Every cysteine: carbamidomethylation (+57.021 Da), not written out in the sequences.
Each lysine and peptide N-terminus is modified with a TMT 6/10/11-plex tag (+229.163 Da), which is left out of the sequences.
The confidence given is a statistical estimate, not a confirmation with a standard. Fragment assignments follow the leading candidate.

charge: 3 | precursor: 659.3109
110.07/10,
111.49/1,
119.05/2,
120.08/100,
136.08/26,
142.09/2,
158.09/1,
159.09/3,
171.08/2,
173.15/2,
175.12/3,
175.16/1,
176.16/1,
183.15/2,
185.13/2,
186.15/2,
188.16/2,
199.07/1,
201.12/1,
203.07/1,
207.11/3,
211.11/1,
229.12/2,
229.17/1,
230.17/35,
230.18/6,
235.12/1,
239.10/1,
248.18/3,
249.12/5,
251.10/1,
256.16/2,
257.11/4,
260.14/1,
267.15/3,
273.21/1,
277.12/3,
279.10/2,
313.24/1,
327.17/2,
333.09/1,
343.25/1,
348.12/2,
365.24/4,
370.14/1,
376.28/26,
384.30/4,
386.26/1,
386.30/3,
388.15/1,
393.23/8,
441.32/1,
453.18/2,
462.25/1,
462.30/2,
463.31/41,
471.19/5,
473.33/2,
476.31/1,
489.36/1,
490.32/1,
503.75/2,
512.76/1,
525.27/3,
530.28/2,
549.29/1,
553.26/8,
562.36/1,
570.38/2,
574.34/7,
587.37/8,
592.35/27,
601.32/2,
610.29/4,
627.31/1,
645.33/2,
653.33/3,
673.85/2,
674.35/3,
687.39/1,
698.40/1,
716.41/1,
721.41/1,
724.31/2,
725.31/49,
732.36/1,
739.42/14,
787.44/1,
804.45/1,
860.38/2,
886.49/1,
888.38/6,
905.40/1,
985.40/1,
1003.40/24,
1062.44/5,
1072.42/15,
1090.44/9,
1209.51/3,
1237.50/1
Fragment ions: F immonium (120.08) | Y immonium (136.08) | int. DS (203.07) | whole tag (230.17) | int. FE-CO (249.12) | int. DY-CO (251.10) | int. FE (277.12) | int. DY (279.10) | int. CGD (333.09) | a1 (365.24) | y1 (376.28) | b1 (393.23) | y2 (463.31) | a2 (525.27) | b2 (553.26) | y3-H2O (574.34) | y3 (592.35) | b3 (610.29) | y4-H2O (721.41) | b4 (725.31) | y4 (739.42) | a5 (860.38) | y5 (886.49) | b5 (888.38) | b6-H2O (985.40) | b6 (1003.40) | a7 (1062.44) | b7-H2O (1072.42) | b7 (1090.44) | a8 (1209.51) | b8 (1237.50)
Suggested sequence: YCGDYDSFFESK
Certainty: 0.99
Mods: only the fixed ones | Elemental formula: C84[13C]8H128N16[15N]2O28S | Error: +1.7 ppm | Matched intensity: 76% | Cleavages seen: 11 of 11 | Protein: SH3 domain-binding glutamic acid-rich-like protein 2 (SH3BGRL2, Q9UJC5) | Location: 75-86 | Neutral mass: 1974.911 Da

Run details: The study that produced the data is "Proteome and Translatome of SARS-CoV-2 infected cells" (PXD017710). Material from Homo sapiens was analysed. Experimental condition: run type: fraction series; material: cells; fraction: 4. The protein sample was treated with trypsin for digestion. These are HCD spectra acquired on Q Exactive HF.